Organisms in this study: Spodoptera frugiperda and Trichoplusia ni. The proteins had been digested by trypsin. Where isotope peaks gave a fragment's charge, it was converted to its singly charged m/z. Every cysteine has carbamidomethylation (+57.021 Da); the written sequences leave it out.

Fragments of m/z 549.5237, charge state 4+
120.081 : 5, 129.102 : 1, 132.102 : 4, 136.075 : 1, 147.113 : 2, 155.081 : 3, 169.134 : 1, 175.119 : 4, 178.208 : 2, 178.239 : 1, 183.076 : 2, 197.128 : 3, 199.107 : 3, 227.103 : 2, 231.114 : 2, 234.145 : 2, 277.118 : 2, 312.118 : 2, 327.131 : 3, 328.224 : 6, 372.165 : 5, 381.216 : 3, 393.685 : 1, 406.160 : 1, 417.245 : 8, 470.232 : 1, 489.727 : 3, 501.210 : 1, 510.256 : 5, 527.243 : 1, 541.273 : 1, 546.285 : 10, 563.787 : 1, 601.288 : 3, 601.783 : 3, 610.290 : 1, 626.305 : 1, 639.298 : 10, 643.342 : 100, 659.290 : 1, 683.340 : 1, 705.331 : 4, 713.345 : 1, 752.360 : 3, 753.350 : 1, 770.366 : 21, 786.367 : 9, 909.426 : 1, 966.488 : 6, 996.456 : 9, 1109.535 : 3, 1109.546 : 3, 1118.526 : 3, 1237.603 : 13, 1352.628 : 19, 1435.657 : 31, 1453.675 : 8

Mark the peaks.
y1 +R 175.119
y3 +LE 417.245
y4 +E 546.285
y5 +P 643.342
b3 +AYH 372.165
b4 +E 501.210
b6 +SA 659.290
b8 +LH 909.426
b9 +S 996.456
b10 +L 1109.535
b11 +Q 1237.603
b12 +D 1352.628
b13 +T 1453.675
y5-NH3 626.305
b9-H2O 2+ 489.727
b11-H2O 2+ 610.290
b13-H2O 1435.657
internal-VP-CO 169.134
internal-VP 197.128
internal-PE-CO 199.107
internal-PE 227.103
immonium Y 136.075

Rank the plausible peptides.
1. AYHESALHSLQDTVPELER (0.99)

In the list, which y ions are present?
y1, y3, y4 and y5.

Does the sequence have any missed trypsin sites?
None.

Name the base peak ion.
m/z 643.342 is labelled y5, which refers to the last 5 residues (PELER), charge 1+.

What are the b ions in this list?
b3, b4, b6, b8, b9, b10, b11, b12 and b13.